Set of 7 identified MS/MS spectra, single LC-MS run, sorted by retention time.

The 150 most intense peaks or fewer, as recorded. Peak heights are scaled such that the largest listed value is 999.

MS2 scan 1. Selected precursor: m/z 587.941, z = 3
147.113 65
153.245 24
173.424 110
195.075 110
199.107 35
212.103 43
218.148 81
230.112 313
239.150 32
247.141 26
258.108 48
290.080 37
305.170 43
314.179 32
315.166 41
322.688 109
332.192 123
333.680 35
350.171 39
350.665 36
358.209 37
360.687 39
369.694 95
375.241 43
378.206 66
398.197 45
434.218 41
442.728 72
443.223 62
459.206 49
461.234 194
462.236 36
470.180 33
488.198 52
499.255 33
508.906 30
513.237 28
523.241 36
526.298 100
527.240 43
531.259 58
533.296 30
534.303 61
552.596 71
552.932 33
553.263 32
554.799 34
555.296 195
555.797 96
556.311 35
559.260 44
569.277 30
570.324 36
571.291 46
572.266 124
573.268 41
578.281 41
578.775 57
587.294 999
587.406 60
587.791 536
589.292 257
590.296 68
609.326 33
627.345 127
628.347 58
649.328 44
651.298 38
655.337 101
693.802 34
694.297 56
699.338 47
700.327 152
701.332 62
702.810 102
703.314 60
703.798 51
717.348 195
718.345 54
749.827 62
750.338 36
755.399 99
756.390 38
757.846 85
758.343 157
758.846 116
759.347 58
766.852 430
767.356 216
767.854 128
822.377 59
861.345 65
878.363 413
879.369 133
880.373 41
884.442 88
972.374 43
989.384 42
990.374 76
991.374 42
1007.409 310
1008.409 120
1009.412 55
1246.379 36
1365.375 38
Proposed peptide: TQKPTAQEC[+58.0055]QQENAK 90%
Organism: [Clostridium] asparagiforme
Marked peaks:
y1: 147.113
y2: 218.148
y3: 332.192
y4: 461.234
y6: 717.348
y7: 878.363
y8: 1007.409
y12²⁺: 702.810
y13²⁺: 766.852
b2: 230.112
b3: 358.209
b5: 556.311
b6: 627.345
b6²⁺: 314.179
b7: 755.399
b7²⁺: 378.206
b8: 884.442
b8²⁺: 442.728
b9²⁺: 523.241
b11²⁺: 651.298
y3-NH3: 315.166
y4-H2O: 443.223
y5-H2O: 571.291
y5-NH3: 572.266
y6-H2O: 699.338
y6-NH3: 700.327
y6-H2O²⁺: 350.171
y6-NH3²⁺: 350.665
y7-NH3: 861.345
y8-H2O: 989.384
y8-NH3: 990.374
y12-H2O²⁺: 693.802
y12-NH3²⁺: 694.297
y13-H2O²⁺: 757.846
y13-NH3²⁺: 758.343
y14-NH3²⁺: 822.377
b2-H2O: 212.103
b6-H2O: 609.326
b6-H2O²⁺: 305.170
b7-NH3²⁺: 369.694
b8-NH3²⁺: 434.218
internal PT: 199.107
internal QE: 258.108
internal C[+58.0055]Q: 290.080
y4 13C: 462.236
y5-NH3 13C: 573.268
b6 13C: 628.347
y6-NH3 13C: 701.332
y12²⁺ 13C: 703.314
y6 13C: 718.345
y13-NH3²⁺ 13C: 758.846
y13-NH3²⁺ 13C2: 759.347
y13²⁺ 13C: 767.356
y13²⁺ 13C2: 767.854
y7 13C: 879.369
y7 13C2: 880.373
y8-NH3 13C: 991.374
y8 13C: 1008.409
y8 13C2: 1009.412

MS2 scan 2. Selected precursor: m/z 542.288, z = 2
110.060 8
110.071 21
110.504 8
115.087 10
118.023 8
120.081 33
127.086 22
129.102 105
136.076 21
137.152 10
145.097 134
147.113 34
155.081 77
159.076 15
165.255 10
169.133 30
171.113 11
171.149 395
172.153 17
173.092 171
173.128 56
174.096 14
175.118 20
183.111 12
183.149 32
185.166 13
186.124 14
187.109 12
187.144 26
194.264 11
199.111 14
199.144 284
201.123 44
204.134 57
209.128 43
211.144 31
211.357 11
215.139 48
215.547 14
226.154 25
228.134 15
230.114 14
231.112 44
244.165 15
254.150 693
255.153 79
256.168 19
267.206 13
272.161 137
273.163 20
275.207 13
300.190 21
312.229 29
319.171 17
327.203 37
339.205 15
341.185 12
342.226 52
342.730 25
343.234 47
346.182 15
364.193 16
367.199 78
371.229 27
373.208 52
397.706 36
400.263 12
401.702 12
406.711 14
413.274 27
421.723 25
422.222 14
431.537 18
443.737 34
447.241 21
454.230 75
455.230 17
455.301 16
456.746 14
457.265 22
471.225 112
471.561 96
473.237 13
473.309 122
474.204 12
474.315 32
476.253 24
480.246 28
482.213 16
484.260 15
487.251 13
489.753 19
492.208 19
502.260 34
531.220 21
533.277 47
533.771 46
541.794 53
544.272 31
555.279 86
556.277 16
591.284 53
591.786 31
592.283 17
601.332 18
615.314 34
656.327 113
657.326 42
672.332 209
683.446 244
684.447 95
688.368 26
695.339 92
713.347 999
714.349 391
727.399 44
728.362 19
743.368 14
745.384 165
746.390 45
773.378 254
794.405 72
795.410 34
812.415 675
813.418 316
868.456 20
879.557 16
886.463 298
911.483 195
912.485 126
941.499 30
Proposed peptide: ATVVGTTSYGK 99%
Cleavages seen: 9 of 10
Marked peaks:
y1: 147.113
y2: 204.134
y3: 367.199
y4: 454.230
y5: 555.279
y6: 656.327
y7: 713.347
y8: 812.415
y8²⁺: 406.711
y9: 911.483
b2: 173.092
b3: 272.161
b4: 371.229
y1-H2O: 129.102
y2-H2O: 186.124
y2-NH3: 187.109
y7-H2O: 695.339
y8-H2O: 794.405
y8-H2O²⁺: 397.706
y9-H2O²⁺: 447.241
b2-H2O: 155.081
b3-H2O: 254.150
a2: 145.097
a3: 244.165
a4: 343.234
precursor-H2O²⁺: 533.277
precursor-NH3²⁺: 533.771
internal GT: 159.076
internal VV-CO: 171.149
internal TV-CO: 173.128
internal TV-H2O: 183.111
internal VV: 199.144
internal TV: 201.123
internal VVG: 256.168
internal TVV: 300.190
imm(Y): 136.076
internal VV-CO 13C: 172.153
b2 13C: 174.096
b3-H2O 13C: 255.153
b3 13C: 273.163
y4 13C: 455.230
y5 13C: 556.277
y6 13C: 657.326
y7 13C: 714.349
y8-H2O 13C: 795.410
y8 13C: 813.418
y9 13C: 912.485
Likely co-fragmented peptide: KTGSQVSGPVPLPTKK/3 at m/z 541.99, with y2 275.207, y4 473.309, b5 502.260, b6 601.332, y6 683.446, b7 688.368, b8 745.384, b10 941.499

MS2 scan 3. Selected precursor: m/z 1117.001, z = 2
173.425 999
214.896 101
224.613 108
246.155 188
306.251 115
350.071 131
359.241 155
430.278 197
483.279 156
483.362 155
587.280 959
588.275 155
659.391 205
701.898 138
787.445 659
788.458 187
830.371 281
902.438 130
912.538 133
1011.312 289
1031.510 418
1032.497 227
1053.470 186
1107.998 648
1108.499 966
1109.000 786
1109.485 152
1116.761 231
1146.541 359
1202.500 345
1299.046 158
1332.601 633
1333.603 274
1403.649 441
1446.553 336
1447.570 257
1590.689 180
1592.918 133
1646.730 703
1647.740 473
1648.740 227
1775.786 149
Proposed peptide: KSAGAGDGGEAGEDEDQASAAIAR 90%
Cleavages seen: 10 of 23
Organism: Enterocloster citroniae
Marked peaks:
y2: 246.155
y3: 359.241
y4: 430.278
y7: 659.391
y8: 787.445
y10: 1031.510
y11: 1146.541
y13: 1332.601
y14: 1403.649
y17: 1646.730
b7: 587.280
b10: 830.371
b14: 1202.500
b16: 1446.553
precursor-H2O²⁺: 1107.998
precursor-NH3²⁺: 1108.499
precursor-NH3²⁺ 13C: 1109.000
y13 13C: 1333.603
y17 13C: 1647.740
y17 13C2: 1648.740

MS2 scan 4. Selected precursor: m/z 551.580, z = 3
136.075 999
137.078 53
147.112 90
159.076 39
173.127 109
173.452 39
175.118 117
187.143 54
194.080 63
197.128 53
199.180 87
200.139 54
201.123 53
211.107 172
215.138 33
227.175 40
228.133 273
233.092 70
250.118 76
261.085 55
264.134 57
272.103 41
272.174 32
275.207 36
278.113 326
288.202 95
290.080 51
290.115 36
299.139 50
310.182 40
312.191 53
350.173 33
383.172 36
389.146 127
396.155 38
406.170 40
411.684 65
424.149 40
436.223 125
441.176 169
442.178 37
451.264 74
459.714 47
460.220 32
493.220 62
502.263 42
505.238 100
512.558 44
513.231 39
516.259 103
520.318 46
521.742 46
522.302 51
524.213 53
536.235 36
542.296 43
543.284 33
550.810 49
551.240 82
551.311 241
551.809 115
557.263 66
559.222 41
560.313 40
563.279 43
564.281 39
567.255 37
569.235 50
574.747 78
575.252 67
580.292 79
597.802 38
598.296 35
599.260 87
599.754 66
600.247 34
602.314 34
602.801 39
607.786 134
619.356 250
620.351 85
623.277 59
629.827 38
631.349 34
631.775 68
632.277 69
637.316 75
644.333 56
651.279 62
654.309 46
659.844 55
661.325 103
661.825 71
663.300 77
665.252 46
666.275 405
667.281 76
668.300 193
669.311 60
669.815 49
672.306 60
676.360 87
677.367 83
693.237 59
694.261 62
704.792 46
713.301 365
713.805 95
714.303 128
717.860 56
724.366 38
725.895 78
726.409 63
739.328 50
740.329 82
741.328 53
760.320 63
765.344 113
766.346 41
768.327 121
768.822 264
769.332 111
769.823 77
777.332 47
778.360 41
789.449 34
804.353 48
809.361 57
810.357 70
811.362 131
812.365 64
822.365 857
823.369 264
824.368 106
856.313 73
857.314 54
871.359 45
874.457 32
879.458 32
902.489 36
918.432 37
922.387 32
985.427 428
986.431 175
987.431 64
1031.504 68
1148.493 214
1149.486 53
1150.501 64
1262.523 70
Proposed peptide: VQYNYYGVDDC[+58.0055]KK 90%
Marked peaks:
y1: 147.112
y2: 275.207
y3: 436.223
y5: 666.275
y6: 765.344
y6²⁺: 383.172
y7: 822.365
y7²⁺: 411.684
y8: 985.427
y8²⁺: 493.220
y9: 1148.493
y9²⁺: 574.747
y10: 1262.523
y10²⁺: 631.775
y11²⁺: 713.301
y12²⁺: 777.332
b2: 228.133
b4: 505.238
b5: 668.300
y7-H2O: 804.353
y11-NH3²⁺: 704.792
y12-H2O²⁺: 768.327
y12-NH3²⁺: 768.822
b2-NH3: 211.107
b5-NH3: 651.279
b7-NH3: 871.359
a2: 200.139
internal YN-CO: 250.118
internal YN: 278.113
internal C[+58.0055]K: 290.115
internal QYN: 406.170
internal YNY: 441.176
internal QYNY: 569.235
imm(Y): 136.075
imm(Y) 13C: 137.078
internal YNY 13C: 442.178
y9²⁺ 13C: 575.252
y10²⁺ 13C: 632.277
y5 13C: 667.281
y11²⁺ 13C: 713.805
y11²⁺ 13C2: 714.303
y6 13C: 766.346
y7 13C: 823.369
y7 13C2: 824.368
y8 13C: 986.431
y8 13C2: 987.431

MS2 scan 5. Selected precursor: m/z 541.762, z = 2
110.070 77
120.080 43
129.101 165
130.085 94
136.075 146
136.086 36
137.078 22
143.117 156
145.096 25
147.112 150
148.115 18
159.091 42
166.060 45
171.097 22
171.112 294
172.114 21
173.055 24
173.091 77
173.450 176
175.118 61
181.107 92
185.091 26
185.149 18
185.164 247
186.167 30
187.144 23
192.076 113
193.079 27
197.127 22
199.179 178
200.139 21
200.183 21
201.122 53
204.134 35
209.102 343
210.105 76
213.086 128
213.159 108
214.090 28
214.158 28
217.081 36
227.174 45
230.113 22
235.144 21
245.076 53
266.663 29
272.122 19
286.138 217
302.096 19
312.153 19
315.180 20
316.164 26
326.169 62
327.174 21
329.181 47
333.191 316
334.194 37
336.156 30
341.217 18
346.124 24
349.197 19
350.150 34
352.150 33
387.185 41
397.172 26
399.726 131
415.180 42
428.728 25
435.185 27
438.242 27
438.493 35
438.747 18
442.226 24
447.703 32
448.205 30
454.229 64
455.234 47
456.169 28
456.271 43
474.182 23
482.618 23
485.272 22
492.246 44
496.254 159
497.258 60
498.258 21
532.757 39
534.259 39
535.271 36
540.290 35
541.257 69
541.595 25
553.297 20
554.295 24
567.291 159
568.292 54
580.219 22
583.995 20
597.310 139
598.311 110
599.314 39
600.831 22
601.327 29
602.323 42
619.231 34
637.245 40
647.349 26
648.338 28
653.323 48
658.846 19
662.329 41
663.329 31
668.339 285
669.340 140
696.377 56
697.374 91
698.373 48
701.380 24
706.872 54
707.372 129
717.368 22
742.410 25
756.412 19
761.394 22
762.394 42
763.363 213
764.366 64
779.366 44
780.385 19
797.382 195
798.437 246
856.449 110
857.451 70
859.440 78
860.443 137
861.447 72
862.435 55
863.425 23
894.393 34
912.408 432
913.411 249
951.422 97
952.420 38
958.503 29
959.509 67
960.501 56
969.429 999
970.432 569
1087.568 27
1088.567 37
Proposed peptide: LGDETAYWK 99%
Cleavages seen: 8 of 8
Organism: [Clostridium] asparagiforme
Marked peaks:
y1: 147.112
y2: 333.191
y3: 496.254
y4: 567.291
y5: 668.339
y6: 797.382
y7: 912.408
y8: 969.429
b2: 171.112
b3: 286.138
b4: 415.180
y1-H2O: 129.101
y1-NH3: 130.085
y2-H2O: 315.180
y2-NH3: 316.164
y6-H2O: 779.366
y7-H2O: 894.393
y7-H2O²⁺: 447.703
y8-H2O: 951.422
b4-H2O: 397.172
a2: 143.117
a4: 387.185
precursor-H2O²⁺: 532.757
internal TA-CO: 145.096
internal GD: 173.055
internal TA: 173.091
internal DE-CO: 217.081
internal DE: 245.076
internal GDE: 302.096
internal TAY: 336.156
internal DET: 346.124
internal YW: 350.150
imm(Y): 136.075
imm(W): 159.091
imm(Y) 13C: 137.078
y1 13C: 148.115
b2 13C: 172.114
y2 13C: 334.194
y7-H2O²⁺ 13C: 448.205
y3 13C: 497.258
y3 13C2: 498.258
y4 13C: 568.292
y5 13C: 669.340
y7 13C: 913.411
y8-H2O 13C: 952.420
y8 13C: 970.432

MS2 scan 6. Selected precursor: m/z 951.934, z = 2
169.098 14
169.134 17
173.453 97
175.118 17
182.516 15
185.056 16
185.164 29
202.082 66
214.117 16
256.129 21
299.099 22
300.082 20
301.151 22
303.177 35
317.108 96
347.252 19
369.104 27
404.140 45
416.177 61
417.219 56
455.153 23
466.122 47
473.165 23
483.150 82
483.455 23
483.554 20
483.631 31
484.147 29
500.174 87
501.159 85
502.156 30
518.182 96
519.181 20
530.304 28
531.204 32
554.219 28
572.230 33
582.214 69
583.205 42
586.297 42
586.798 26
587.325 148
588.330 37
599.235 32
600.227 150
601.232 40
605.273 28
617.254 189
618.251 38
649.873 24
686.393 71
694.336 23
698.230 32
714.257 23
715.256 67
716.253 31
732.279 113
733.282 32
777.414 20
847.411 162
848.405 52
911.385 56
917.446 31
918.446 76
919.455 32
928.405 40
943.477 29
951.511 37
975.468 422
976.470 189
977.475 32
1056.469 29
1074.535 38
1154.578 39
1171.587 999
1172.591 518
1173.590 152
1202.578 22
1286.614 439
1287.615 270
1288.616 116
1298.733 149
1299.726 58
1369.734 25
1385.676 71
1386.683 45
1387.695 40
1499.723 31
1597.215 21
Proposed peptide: SNDSNVDPVGAC[+58.0055]VGLNGAR 90%
Marked peaks:
y1: 175.118
y3: 303.177
y4: 417.219
y5: 530.304
y6: 587.325
y7: 686.393
y8: 847.411
y9: 918.446
y10: 975.468
y11: 1074.535
y12: 1171.587
y12²⁺: 586.297
y13: 1286.614
y14: 1385.676
y15: 1499.723
b2: 202.082
b3: 317.108
b4: 404.140
b5: 518.182
b6: 617.254
b7: 732.279
b9: 928.405
b2-NH3: 185.056
b3-H2O: 299.099
b3-NH3: 300.082
b5-H2O: 500.174
b5-NH3: 501.159
b6-H2O: 599.235
b6-NH3: 600.227
b7-NH3: 715.256
internal NV: 214.117
internal SNV: 301.151
internal DSNV: 416.177
b5 13C: 519.181
y12²⁺ 13C: 586.798
y6 13C: 588.330
b6-NH3 13C: 601.232
b6 13C: 618.251
b7-NH3 13C: 716.253
b7 13C: 733.282
y9 13C: 919.455
y10 13C: 976.470
y10 13C2: 977.475
y12 13C: 1172.591
y12 13C2: 1173.590
y13 13C: 1287.615
y13 13C2: 1288.616
y14 13C: 1386.683
y14 13C2: 1387.695

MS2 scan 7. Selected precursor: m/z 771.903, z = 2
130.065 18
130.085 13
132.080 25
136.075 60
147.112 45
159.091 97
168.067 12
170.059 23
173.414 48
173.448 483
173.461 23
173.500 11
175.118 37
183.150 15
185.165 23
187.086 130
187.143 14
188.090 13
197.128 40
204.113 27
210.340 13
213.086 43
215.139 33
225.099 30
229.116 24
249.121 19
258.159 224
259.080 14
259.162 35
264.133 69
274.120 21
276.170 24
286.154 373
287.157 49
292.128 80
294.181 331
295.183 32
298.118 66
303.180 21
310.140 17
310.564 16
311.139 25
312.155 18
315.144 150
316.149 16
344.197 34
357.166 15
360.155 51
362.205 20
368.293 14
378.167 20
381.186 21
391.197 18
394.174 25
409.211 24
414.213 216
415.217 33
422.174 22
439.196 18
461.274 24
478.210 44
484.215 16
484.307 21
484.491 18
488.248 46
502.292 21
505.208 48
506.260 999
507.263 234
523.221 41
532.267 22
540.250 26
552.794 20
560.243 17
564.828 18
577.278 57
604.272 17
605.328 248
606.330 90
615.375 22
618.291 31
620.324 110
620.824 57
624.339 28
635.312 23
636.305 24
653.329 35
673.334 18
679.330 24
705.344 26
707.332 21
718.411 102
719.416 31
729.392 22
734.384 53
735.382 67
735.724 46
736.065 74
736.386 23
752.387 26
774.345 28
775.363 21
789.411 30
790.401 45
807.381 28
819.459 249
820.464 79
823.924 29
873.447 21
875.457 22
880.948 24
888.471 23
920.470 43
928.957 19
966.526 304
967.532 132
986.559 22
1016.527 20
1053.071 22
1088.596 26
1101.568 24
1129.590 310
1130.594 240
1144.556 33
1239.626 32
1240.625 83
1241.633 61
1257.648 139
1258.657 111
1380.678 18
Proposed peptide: VWQYFTIVPDFK 99%
Cleavages seen: 10 of 11
Marked peaks:
y1: 147.112
y2: 294.181
y3: 409.211
y4: 506.260
y5: 605.328
y6: 718.411
y7: 819.459
y8: 966.526
y9: 1129.590
y10: 1257.648
b2: 286.154
b3: 414.213
b4: 577.278
y1-NH3: 130.085
y2-H2O: 276.170
y3-H2O: 391.197
y4-H2O: 488.248
y10-NH3: 1240.625
y10-H2O²⁺: 620.324
b4-NH3: 560.243
b6-H2O: 807.381
b7-H2O: 920.470
a2: 258.159
internal TI-CO: 187.143
internal VP: 197.128
internal PD: 213.086
internal TI: 215.139
internal FT: 249.121
internal QY-CO: 264.133
internal QY: 292.128
internal YF: 311.139
internal VPD: 312.155
internal WQ: 315.144
internal FTI-H2O: 344.197
internal PDF: 360.155
internal FTI: 362.205
internal QYF: 439.196
internal FTIV: 461.274
internal WQY: 478.210
imm(Y): 136.075
imm(W): 159.091
a2 13C: 259.162
b2 13C: 287.157
y2 13C: 295.183
internal WQ 13C: 316.149
b3 13C: 415.217
y4 13C: 507.263
y5 13C: 606.330
y10-H2O²⁺ 13C: 620.824
y6 13C: 719.416
y7 13C: 820.464
y8 13C: 967.532
y9 13C: 1130.594
y10-NH3 13C: 1241.633
y10 13C: 1258.657

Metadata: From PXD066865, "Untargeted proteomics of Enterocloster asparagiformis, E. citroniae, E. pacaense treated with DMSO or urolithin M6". Experimental condition: material: cell lysate; treatment: vehicle (DMSO); time: 4 h. Enzyme used for proteolysis: trypsin. The data come from Orbitrap Fusion.